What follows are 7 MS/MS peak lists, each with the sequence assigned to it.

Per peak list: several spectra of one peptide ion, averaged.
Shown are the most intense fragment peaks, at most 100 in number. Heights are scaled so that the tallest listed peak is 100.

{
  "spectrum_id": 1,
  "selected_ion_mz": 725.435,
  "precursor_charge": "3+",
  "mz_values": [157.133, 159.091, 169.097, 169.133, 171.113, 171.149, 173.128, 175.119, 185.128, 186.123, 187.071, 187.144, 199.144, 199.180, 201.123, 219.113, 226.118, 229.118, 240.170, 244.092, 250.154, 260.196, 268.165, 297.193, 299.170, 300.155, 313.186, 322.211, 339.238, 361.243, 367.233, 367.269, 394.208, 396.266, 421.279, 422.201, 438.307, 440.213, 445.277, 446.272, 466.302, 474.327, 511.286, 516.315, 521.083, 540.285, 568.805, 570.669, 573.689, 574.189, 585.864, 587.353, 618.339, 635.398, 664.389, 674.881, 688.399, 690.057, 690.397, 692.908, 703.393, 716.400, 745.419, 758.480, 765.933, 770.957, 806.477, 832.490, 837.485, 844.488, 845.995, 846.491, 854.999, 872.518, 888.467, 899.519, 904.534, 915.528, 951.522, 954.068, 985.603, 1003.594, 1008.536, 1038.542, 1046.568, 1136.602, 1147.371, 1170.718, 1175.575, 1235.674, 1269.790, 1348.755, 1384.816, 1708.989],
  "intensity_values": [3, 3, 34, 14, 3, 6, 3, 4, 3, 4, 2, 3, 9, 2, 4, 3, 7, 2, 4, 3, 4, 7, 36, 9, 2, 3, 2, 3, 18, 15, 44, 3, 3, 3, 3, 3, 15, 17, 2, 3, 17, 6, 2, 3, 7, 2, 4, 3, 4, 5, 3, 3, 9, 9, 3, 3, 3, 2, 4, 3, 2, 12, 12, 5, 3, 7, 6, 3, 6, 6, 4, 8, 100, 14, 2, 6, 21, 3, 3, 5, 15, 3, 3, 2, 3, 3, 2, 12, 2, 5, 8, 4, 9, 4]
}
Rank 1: APVVVPAGVDVKINGQVITIKG
Probability correct: 90%
Chemical formula: C99H172N26O28 | Cleavages seen: 10 of 21 | Protein match: Large ribosomal subunit protein uL6 (rplF, P0AG55) | Location: 7-28
Matched peaks: 758.48 y7; 1170.72 y11; 585.86 y11^2+; 1269.79 y12; 635.40 y12^2+; 1384.82 y13; 692.91 y13^2+; 770.96 y15^2+; 806.48 y16^2+; 1708.99 y17; 855.00 y17^2+; 904.53 y18^2+; 954.07 y19^2+; 1003.59 y20^2+; 169.10 b2; 268.17 b3; 367.23 b4; 466.30 b5; 186.12 y2-H2O; 201.12 y4-NH3^2+; 846.00 y17-H2O^2+; 846.49 y17-NH3^2+; 250.15 b3-H2O; 240.17 a3; 339.24 a4; 438.31 a5; 171.15 internal-VV-CO; 199.14 internal-VV; 226.12 internal-PAG; 440.21 internal-PAGVD

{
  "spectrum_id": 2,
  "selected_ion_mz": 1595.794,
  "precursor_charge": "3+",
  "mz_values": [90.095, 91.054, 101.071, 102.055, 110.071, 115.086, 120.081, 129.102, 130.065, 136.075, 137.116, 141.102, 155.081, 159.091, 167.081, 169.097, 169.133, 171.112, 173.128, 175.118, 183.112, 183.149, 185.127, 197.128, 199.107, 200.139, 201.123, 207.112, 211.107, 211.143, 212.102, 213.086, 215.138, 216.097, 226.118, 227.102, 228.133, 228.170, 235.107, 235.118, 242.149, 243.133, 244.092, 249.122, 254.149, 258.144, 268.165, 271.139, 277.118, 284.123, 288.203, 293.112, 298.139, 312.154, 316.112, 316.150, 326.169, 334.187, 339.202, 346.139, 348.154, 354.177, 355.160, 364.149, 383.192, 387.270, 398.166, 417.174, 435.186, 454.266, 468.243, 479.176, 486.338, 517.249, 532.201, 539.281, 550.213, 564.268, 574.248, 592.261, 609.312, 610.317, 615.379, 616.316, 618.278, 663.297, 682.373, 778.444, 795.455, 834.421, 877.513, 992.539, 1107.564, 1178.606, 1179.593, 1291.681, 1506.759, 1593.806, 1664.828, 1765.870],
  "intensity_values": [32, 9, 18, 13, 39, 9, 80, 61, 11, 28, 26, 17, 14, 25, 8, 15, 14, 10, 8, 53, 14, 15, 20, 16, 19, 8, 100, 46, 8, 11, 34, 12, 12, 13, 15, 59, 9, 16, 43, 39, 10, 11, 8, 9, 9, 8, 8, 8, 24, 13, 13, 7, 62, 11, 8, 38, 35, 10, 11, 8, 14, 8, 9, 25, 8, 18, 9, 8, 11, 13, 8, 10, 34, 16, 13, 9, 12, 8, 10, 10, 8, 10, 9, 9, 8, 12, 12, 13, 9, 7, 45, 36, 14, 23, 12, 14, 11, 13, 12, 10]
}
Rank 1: DISFEAPNAPHVFQKDWQPEVKLDLDTASSQLADDVYEVVLR
Probability correct: 90%
Chemical formula: C215H326N54O70 | Cleavages seen: 15 of 41 | Protein match: Protein-export protein SecB (secB, P0AG86) | Location: 20-61
Matched peaks: 175.12 y1; 288.20 y2; 387.27 y3; 486.34 y4; 615.38 y5; 778.44 y6; 877.51 y7; 992.54 y8; 1107.56 y9; 1178.61 y10; 1291.68 y11; 1593.81 y14; 316.15 b3; 592.26 b5; 663.30 b6; 211.11 b2-H2O; 298.14 b3-H2O; 574.25 b5-H2O; 201.12 a2; 564.27 a5; 326.17 internal-PEV; 334.19 internal-PHV; 346.14 internal-SFE-H2O; 348.15 internal-FEA; 354.18 internal-APNA; 355.16 internal-QPE; 364.15 internal-SFE; 435.19 internal-SFEA; 454.27 internal-PEVK; 517.25 internal-PNAPH; 609.31 internal-PHVFQ; 616.32 internal-PNAPHV; 682.37 internal-PEVKLD; 101.07 Q immonium; 102.06 E immonium; 110.07 H immonium; 120.08 F immonium; 136.08 Y immonium; 159.09 W immonium; 1179.59 y10 13C

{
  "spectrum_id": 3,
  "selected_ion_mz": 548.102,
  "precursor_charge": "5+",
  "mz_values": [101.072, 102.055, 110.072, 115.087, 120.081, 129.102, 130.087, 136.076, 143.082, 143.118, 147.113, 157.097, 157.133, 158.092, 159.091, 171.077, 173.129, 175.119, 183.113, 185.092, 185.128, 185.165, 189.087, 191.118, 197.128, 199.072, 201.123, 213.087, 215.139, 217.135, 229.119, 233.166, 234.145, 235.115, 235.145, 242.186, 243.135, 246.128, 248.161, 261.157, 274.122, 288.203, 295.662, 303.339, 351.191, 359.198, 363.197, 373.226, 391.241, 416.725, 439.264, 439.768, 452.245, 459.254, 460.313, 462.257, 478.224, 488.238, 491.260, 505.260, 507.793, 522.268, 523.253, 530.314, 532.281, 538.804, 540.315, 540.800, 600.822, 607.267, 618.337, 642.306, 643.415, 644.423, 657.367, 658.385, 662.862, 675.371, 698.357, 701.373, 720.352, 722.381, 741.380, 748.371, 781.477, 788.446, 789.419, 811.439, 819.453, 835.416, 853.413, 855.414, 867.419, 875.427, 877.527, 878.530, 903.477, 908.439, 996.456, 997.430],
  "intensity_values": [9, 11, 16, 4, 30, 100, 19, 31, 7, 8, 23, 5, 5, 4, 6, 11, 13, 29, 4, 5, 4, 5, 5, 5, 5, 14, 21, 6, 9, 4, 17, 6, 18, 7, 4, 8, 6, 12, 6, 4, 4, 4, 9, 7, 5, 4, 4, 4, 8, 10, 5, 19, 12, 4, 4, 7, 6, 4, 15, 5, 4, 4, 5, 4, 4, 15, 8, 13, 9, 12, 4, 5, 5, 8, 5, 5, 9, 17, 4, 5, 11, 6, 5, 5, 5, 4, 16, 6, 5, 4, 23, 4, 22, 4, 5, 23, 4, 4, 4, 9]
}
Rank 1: ARPHQLEAIVEKHQPDVIGLQETK
Probability correct: 99%
Chemical formula: C120H198N36O37 | Cleavages seen: 13 of 23 | Protein match: Exodeoxyribonuclease III (xthA, P09030) | Location: 13-36
Matched peaks: 147.11 y1; 248.16 y2; 505.26 y4; 618.34 y5; 675.37 y6; 788.45 y7; 811.44 y14^2+; 462.26 b4; 295.66 b5^2+; 235.15 b6^3+; 416.73 b7^2+; 903.48 b8; 452.25 b8^2+; 819.45 b14^2+; 129.10 y1-H2O; 130.09 y1-NH3; 359.20 y3-H2O; 488.24 y4-NH3; 657.37 y6-H2O; 101.07 Q immonium; 102.06 E immonium; 110.07 H immonium

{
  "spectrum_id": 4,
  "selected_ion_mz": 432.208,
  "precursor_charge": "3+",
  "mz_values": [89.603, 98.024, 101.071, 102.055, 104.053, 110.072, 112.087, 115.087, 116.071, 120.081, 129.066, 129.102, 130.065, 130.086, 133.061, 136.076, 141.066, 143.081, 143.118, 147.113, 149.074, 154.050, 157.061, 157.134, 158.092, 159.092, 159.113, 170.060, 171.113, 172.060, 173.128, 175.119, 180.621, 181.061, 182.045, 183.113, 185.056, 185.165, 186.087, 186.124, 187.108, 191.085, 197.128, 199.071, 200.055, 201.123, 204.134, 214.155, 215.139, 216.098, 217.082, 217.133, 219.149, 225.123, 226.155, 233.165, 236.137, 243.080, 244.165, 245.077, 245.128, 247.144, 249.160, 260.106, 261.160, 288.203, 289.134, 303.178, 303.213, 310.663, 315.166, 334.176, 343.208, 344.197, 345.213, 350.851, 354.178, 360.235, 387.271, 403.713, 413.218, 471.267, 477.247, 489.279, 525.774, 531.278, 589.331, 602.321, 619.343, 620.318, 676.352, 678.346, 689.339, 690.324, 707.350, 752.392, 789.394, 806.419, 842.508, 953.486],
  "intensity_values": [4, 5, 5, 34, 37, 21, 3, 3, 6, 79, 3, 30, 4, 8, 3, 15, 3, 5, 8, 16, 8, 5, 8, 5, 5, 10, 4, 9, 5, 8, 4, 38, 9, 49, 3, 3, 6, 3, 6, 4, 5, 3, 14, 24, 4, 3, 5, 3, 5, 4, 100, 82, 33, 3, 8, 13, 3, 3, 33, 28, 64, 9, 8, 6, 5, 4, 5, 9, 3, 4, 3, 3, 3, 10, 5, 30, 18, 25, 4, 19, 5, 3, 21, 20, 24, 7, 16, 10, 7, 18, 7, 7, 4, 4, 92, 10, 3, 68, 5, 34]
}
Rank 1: DEPFVSMEGKR
Probability correct: 99%
Chemical formula: C55H87N15O19S | Cleavages seen: 9 of 10 | Protein match: Glutamate synthase [NADPH] small chain (gltD, P09832) | Location: 279-289
Matched peaks: 175.12 y1; 303.21 y2; 360.24 y3; 180.62 y3^2+; 489.28 y4; 620.32 y5; 310.66 y5^2+; 707.35 y6; 354.18 y6^2+; 806.42 y7; 403.71 y7^2+; 953.49 y8; 477.25 y8^2+; 525.77 y9^2+; 350.85 y9^3+; 245.08 b2; 158.09 y1-NH3; 343.21 y3-NH3; 471.27 y4-H2O; 236.14 y4-H2O^2+; 689.34 y6-H2O; 690.32 y6-NH3; 789.39 y7-NH3; 217.08 a2; 159.11 internal-VS-CO; 186.12 internal-GK; 187.11 internal-VS; 217.13 internal-PF-CO; 219.15 internal-FV-CO; 245.13 internal-PF; 247.14 internal-FV; 315.17 internal-EGK; 334.18 internal-FVS; 344.20 internal-PFV; 102.06 E immonium; 104.05 M immonium; 112.09 R-NH3 immonium; 120.08 F immonium

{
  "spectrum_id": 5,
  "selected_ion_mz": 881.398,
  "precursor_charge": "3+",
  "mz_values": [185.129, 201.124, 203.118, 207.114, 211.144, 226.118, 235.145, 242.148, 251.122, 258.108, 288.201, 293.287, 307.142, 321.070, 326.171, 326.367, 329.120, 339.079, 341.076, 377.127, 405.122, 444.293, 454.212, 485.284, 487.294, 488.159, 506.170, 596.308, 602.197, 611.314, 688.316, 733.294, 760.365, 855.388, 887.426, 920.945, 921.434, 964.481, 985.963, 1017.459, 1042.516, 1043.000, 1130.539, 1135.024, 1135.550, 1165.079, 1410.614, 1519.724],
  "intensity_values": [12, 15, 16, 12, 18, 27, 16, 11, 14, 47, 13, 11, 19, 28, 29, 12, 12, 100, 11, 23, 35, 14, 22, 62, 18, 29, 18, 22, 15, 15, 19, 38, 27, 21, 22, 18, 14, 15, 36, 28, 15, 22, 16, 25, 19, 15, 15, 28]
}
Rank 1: C[Pyro-carbamidomethyl]NFTNLYVEPGAYLSQNPHFC[Carbamidomethyl]K
Probability correct: 90%
Cleavages seen: 8 of 21 | Protein match: Ribosomal RNA dihydrouridine synthase (rdsA, P37631) | Location: 50-71
Matched peaks: 307.14 y2; 454.21 y3; 688.32 y5; 1017.46 y8; 1130.54 y9; 405.12 b3; 506.17 b4; 733.29 b6; 488.16 b4-H2O; 602.20 b5-H2O; 377.13 a3; 226.12 internal-PGA; 326.17 internal-VEP

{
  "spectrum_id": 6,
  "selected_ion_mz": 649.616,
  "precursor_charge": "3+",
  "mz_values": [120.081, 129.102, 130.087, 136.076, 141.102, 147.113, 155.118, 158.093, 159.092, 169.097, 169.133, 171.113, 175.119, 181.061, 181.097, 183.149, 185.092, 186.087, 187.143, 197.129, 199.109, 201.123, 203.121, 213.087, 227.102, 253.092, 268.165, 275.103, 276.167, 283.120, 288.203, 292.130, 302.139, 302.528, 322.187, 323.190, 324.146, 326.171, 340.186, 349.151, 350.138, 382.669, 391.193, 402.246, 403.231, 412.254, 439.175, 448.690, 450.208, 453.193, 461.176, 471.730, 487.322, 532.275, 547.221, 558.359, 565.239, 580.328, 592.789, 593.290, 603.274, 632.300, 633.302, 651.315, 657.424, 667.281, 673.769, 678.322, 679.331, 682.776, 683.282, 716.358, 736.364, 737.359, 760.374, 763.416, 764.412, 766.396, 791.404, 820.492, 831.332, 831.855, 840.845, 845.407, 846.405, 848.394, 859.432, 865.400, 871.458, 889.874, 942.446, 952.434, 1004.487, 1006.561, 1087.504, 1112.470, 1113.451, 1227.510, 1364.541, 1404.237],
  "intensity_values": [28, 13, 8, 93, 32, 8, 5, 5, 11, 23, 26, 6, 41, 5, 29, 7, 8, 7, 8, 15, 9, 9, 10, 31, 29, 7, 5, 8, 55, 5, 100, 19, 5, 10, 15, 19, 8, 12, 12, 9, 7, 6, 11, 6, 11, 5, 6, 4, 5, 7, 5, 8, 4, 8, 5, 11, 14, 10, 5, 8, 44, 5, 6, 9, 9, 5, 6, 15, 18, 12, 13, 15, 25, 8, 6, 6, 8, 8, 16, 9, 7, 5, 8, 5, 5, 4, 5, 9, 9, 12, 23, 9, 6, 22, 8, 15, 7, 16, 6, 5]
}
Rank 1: APVEWHDC[Carbamidomethyl]SEGFEDIR
Probability correct: 99%
Chemical formula: C84H119N23O29S | Cleavages seen: 13 of 15 | Protein match: 1,4-dihydroxy-2-naphthoyl-CoA synthase (menB, P0ABU0) | Location: 11-26
Matched peaks: 175.12 y1; 288.20 y2; 403.23 y3; 532.28 y4; 679.33 y5; 736.36 y6; 865.40 y7; 952.43 y8; 1112.47 y9; 1227.51 y10; 1364.54 y11; 682.78 y11^2+; 889.87 y14^2+; 169.10 b2; 268.17 b3; 158.09 y1-NH3; 848.39 y7-NH3; 673.77 y11-H2O^2+; 831.33 y13-H2O^2+; 141.10 a2; 326.17 internal-PVE; 439.18 internal-WHD; 453.19 internal-EWH; 120.08 F immonium; 159.09 W immonium; 683.28 y11^2+ 13C; 737.36 y6 13C

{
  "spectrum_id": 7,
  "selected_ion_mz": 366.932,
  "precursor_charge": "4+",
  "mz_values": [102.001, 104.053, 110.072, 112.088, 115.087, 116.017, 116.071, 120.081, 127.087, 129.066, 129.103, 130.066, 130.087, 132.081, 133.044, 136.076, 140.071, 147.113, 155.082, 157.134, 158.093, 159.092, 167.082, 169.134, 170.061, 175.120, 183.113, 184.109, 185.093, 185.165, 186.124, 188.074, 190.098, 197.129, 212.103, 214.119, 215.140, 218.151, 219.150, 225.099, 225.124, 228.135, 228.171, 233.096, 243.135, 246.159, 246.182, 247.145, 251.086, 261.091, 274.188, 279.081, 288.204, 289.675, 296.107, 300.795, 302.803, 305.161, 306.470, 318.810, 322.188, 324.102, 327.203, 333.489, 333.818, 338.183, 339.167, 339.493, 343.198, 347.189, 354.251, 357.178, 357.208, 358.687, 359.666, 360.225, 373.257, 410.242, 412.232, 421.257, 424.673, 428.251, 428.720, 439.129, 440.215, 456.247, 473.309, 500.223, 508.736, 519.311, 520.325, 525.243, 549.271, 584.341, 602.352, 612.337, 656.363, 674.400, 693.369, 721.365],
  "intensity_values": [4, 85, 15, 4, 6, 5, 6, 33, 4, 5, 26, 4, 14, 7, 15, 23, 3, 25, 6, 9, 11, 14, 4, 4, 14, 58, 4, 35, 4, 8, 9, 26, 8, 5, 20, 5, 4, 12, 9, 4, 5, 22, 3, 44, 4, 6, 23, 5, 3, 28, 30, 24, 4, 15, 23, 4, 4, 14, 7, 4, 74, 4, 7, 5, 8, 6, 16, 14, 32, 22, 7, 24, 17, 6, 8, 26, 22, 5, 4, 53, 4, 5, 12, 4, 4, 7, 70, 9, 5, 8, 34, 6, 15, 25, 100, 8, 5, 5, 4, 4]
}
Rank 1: C[Carbamidomethyl]YDSHKGPVVFR
Probability correct: 99%
Chemical formula: C65H97N19O18S | Cleavages seen: 8 of 11 | Protein match: Branched-chain-amino-acid aminotransferase (ilvE, P0AB80) | Location: 42-53
Matched peaks: 175.12 y1; 322.19 y2; 421.26 y3; 520.33 y4; 674.40 y6; 324.10 b2; 439.13 b3; 424.67 b7^2+; 158.09 y1-NH3; 305.16 y2-NH3; 133.04 a1; 296.11 a2; 110.07 H immonium; 112.09 R-NH3 immonium; 120.08 F immonium; 136.08 Y immonium

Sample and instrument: Taxon: Escherichia coli. Fragmentation was done with HCD.